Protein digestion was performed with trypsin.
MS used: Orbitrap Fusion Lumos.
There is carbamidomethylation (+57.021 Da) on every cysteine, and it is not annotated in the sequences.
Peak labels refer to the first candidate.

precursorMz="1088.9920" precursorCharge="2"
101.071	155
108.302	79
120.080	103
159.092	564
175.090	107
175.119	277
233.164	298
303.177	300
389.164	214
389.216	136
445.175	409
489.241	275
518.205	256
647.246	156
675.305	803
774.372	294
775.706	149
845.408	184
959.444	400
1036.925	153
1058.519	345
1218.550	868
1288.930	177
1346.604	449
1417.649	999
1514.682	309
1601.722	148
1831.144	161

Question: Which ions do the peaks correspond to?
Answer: 101.07 immonium Q; 159.09 immonium W; 175.09 a2; 175.12 y1; 303.18 y2; 389.16 b3; 489.24 y4; 518.21 b4; 647.25 b5; 675.31 y6; 774.37 y7; 845.41 y8; 1058.52 y10; 1346.60 y12; 1417.65 y13

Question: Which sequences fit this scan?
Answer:
  MAWEEIAQCVNAVGEGEQR (prob. 99%)

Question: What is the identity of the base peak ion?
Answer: mz=1417.649; ion=y13; description=the last 13 residues (AQCVNAVGEGEQR), charge 1+

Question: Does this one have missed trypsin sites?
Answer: Zero missed sites.

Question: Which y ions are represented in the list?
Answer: y1, y2, y4, y6, y7, y8, y10, y12 and y13.

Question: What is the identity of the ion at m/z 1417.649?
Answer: m/z 1417.649 represents y13, namely the last 13 residues (AQCVNAVGEGEQR), charge 1+.